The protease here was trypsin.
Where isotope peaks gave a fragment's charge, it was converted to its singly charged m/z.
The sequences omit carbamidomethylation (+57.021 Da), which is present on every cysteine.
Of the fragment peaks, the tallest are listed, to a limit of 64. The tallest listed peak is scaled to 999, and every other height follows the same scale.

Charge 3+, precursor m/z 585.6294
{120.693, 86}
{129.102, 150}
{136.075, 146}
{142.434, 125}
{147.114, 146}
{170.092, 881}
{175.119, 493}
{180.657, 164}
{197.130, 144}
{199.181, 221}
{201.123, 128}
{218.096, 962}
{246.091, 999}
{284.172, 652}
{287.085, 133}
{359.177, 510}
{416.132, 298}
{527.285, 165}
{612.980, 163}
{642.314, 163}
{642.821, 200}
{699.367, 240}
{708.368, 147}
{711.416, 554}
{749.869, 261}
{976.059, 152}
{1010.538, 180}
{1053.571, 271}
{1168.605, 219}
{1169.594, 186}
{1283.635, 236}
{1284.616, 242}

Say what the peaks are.
147.114  y1
284.172  y2
711.416  y6
1053.571  y10
527.285  y10 2+
1168.605  y11
1283.635  y12
642.314  y12 2+
246.091  b2
359.177  b3
129.102  y1-H2O
218.096  a2
642.821  y12 2+ isotope

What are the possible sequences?
NMILDDGGDLTNLVHK
Chance of being right: 99%

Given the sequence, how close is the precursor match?
Theory gives m/z 585.6296; the error is then -0.3 ppm.